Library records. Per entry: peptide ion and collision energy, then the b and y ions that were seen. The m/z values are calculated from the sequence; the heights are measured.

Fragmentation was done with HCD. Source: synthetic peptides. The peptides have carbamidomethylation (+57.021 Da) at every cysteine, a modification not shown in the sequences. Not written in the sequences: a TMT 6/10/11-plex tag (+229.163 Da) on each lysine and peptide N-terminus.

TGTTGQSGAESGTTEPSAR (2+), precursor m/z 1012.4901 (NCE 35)
(175.1190, 23) = y1,(246.1561, 4) = y2,(331.2179, 22) = b1,(388.2393, 13) = b2,(430.2408, 100) = y4,(489.2870, 20) = b3,
(559.2834, 8) = y5,(590.3347, 15) = b4,(647.3562, 9) = b5,(660.3311, 4) = y6,(761.3788, 4) = y7,(775.4147, 23) = b6,
(818.4003, 10) = y8,(862.4468, 12) = b7,(905.4323, 28) = y9,(919.4683, 9) = b8,(1034.4749, 7) = y10,(1105.5120, 6) = y11,
(1119.5480, 25) = b10,(1162.5334, 16) = y12,(1206.5800, 9) = b11,(1249.5656, 24) = y13,(1263.6014, 5) = b12,(1364.6492, 9) = b13,
(1377.6240, 6) = y14,(1434.6455, 21) = y15,(1465.6968, 5) = b14,(1535.6932, 14) = y16,(1594.7394, 29) = b15,(1636.7408, 5) = y17,
(1693.7623, 21) = y18,(1849.8613, 10) = b18

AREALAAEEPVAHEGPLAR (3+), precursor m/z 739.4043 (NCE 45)
(175.1190, 56) = y1,(229.1579, 7) = b2²⁺,(246.1561, 6) = y2,(293.6791, 8) = b3²⁺,(301.2073, 7) = b1,(329.1977, 11) = b4²⁺,
(385.7397, 18) = b5²⁺,(390.2116, 13) = y7²⁺,(421.2583, 40) = b6²⁺,(425.7301, 5) = y8²⁺,(456.2929, 16) = y4,(456.7769, 33) = b7²⁺,
(513.3143, 100) = y5,(521.2982, 52) = b8²⁺,(585.8195, 41) = b9²⁺,(634.3458, 29) = b10²⁺,(642.3569, 57) = y6,(657.3881, 7) = b4,
(683.8801, 6) = b11²⁺,(719.3986, 5) = b12²⁺,(770.4722, 17) = b5,(779.4158, 33) = y7,(780.4125, 10) = y15²⁺,(841.5093, 23) = b6,
(850.4530, 39) = y8,(912.5464, 20) = b7,(949.5214, 14) = y9,(1041.5890, 28) = b8,(1046.5741, 28) = y10,(1170.6316, 23) = b9,
(1175.6167, 4) = y11,(1366.7528, 2) = b11,(1437.7899, 3) = b12

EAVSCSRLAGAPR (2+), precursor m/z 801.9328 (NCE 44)
(175.1190, 57) = y1,(272.1717, 40) = y2,(343.2088, 9) = y3,(359.2128, 100) = b1,(400.2303, 12) = y4,(430.2499, 82) = b2,
(471.2674, 21) = y5,(510.2607, 9) = b7²⁺,(529.3184, 56) = b3,(584.3515, 19) = y6,(616.3503, 27) = b4,(622.8300, 24) = y12²⁺,
(630.8320, 15) = b10²⁺,(666.3506, 12) = b11²⁺,(714.8770, 8) = b12²⁺,(776.3810, 19) = b5,(863.4130, 9) = b6,(1074.5472, 5) = y10,
(1428.7467, 13) = b12